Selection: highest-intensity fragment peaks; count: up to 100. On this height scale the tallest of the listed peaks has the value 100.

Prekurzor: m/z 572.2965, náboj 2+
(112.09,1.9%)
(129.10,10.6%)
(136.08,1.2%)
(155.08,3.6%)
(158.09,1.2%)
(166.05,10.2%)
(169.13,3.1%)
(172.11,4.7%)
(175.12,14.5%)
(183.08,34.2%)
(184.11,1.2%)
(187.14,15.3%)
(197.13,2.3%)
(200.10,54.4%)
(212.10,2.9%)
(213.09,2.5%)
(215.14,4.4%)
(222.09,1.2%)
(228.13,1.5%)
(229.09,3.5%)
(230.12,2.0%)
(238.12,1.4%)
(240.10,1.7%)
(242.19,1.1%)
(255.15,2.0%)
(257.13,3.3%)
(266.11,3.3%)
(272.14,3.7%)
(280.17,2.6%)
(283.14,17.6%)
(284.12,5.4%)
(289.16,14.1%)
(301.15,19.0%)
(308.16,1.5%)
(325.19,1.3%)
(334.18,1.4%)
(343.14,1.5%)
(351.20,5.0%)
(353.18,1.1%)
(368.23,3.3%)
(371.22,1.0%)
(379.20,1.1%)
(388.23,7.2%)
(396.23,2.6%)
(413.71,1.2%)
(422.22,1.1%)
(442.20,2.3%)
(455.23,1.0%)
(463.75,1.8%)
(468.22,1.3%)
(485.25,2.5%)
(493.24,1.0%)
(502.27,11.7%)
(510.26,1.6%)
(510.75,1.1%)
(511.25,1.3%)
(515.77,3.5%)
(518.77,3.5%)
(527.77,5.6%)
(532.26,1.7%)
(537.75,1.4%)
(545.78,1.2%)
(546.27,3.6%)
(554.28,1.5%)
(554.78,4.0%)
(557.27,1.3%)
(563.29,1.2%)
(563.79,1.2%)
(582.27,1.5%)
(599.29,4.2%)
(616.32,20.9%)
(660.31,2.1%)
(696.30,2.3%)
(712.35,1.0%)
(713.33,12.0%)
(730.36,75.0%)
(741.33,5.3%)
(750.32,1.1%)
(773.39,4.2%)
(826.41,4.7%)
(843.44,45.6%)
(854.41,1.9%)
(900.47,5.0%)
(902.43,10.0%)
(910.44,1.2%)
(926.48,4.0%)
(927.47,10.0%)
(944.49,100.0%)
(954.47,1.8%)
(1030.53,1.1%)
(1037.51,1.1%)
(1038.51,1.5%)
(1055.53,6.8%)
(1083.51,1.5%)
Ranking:
#1 AQTLNNNVNR | very strong, 99%
Calculated mass: 1142.5792 Da
Mass error: -0.7 ppm
Bond coverage: 8 of 9
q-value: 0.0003
From protein: Laminin subunit alpha-3 (LAMA3, Q16787)
Residues: 1916-1925
Protein's organism: Homo sapiens
Measured neutral mass: 1142.578 Da
Assignments: [(112.09, "immonium R-NH3"), (158.09, "y(1)-NH3"), (172.11, "a(2)"), (175.12, "y(1)"), (183.08, "b(2)-NH3"), (187.14, "int(TL-CO)"), (197.13, "int(TL-H2O)"), (200.10, "b(2)"), (212.10, "int(QT-H2O)"), (215.14, "int(TL)"), (228.13, "int(LN)"), (229.09, "int(NN)"), (230.12, "int(QT)"), (272.14, "y(2)-NH3"), (283.14, "b(3)-H2O"), (284.12, "b(3)-NH3"), (289.16, "y(2)"), (301.15, "b(3)"), (343.14, "int(NNN)"), (388.23, "y(3)"), (396.23, "b(4)-H2O"), (413.71, "y(7)-NH3++"), (442.20, "int(NNNV)"), (463.75, "y(8)-H2O++"), (485.25, "y(4)-NH3"), (502.27, "y(4)"), (510.26, "b(5)-H2O"), (511.25, "b(5)-NH3"), (527.77, "y(9)-H2O++"), (563.29, "parent-H2O++"), (563.79, "parent-H2O++ isotope"), (599.29, "y(5)-NH3"), (616.32, "y(5)"), (713.33, "y(6)-NH3"), (730.36, "y(6)"), (826.41, "y(7)-NH3"), (843.44, "y(7)"), (926.48, "y(8)-H2O"), (927.47, "y(8)-NH3"), (944.49, "y(8)"), (1055.53, "y(9)-NH3")]

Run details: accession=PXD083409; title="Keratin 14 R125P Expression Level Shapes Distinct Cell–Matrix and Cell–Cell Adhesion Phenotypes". Source organism: Homo sapiens. Experimental condition: material: integrin adhesion complexes from keratinocytes; time: 72 h culture; extract: DTBP-crosslinked integrin adhesion complex isolation, in-gel trypsin digestion. Protein cleavage by trypsin. The instrument in this experiment was Q Exactive HF.